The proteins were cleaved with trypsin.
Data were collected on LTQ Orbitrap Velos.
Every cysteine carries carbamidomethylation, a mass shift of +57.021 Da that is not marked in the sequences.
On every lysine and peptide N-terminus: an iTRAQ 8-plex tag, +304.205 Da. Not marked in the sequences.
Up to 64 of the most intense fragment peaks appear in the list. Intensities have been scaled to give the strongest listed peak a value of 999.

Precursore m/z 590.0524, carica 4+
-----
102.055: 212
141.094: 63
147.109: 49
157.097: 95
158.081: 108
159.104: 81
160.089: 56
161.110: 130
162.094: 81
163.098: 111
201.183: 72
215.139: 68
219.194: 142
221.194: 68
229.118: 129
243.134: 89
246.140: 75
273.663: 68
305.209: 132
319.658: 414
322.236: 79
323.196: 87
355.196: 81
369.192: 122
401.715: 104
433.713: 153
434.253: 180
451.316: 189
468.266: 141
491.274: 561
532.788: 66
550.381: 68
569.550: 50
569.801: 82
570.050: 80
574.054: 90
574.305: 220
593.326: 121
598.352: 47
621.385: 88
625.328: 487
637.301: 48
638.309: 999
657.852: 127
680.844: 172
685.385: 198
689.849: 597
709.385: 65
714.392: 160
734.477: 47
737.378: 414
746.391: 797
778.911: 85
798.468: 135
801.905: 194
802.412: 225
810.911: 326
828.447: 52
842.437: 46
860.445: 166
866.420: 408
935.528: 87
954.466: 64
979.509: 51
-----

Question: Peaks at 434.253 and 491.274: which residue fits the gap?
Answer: Between the peaks lies a gap of 57.021, matching glycine (G), for which the residue mass is 57.021.

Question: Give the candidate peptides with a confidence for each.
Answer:
* EGM[+15.9949]VELEANEHLSM[+15.9949]K [99%]

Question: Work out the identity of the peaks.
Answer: 102.055 [E immonium] | 215.139 [internal EL-CO] | 229.118 [internal VE] | 243.134 [internal EL] | 305.209 [tag ion] | 434.253 [b1] | 451.316 [y1] | 468.266 [y5^2] | 491.274 [b2] | 532.788 [y6^2] | 574.054 [p-CH4SO^4] | 574.305 [p-CH4SO^4 iso1] | 593.326 [y8-CH4SO^2] | 598.352 [y2] | 621.385 [y3-CH4SO] | 625.328 [y8^2] | 638.309 [b3] | 657.852 [y9-CH4SO^2] | 680.844 [y9-H2O^2] | 685.385 [y3] | 689.849 [y9^2] | 709.385 [a4] | 714.392 [y10-CH4SO^2] | 737.378 [b4] | 746.391 [y10^2] | 778.911 [y11-CH4SO^2] | 798.468 [y4] | 801.905 [y11-H2O^2] | 802.412 [y11-H2O^2 iso1] | 810.911 [y11^2] | 828.447 [y12-CH4SO^2] | 860.445 [y12^2] | 866.420 [b5] | 935.528 [y5] | 979.509 [b6]

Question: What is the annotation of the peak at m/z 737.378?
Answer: mz=737.378; ion=b4; description=the first 4 residues (EGMV), charge 1+

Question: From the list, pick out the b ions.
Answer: b1, b2, b3, b4, b5 and b6.